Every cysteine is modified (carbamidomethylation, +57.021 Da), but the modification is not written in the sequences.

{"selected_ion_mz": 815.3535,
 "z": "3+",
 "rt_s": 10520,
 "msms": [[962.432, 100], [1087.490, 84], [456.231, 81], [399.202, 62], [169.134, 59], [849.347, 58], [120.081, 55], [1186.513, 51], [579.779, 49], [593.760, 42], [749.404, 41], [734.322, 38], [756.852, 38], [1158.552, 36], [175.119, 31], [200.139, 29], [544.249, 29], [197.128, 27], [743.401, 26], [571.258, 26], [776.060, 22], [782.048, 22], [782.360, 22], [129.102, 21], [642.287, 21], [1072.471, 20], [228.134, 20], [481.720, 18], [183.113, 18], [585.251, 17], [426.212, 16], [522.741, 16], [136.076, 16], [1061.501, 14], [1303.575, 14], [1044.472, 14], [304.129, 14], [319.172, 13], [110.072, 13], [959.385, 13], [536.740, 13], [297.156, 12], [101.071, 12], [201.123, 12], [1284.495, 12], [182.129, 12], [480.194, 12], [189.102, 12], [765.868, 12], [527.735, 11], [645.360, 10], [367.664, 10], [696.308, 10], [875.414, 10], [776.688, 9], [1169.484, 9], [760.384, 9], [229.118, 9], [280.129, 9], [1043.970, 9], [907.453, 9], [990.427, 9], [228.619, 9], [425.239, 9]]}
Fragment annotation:
  1087.49 y9
  544.25 y9(2+)
  959.39 b7
  480.19 b7(2+)
  1072.47 b8 +L
  536.74 b8(2+)
  1186.51 b9 +N
  593.76 b9(2+)
  129.10 y1-H2O
  527.74 b8-H2O(2+)
  1169.48 b9-NH3
  585.25 b9-NH3(2+)
  1044.47 a8
  399.20 int. LNGN
  120.08 imm F
  136.08 imm Y
Best match: EKYM(ox)EFDLNGNGDIDIM(ox)S(ph)LK (0.60)

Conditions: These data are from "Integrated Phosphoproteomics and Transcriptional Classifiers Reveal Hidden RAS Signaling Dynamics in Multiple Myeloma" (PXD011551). Sample origin: Homo sapiens. Recorded for this sample: health: multiple myeloma; strain: MM.1S; extract: phosphopeptide enrichment (Fe3+-IMAC). Digestion: trypsin. Fragmentation was carried out by HCD, with Q Exactive Plus as the instrument.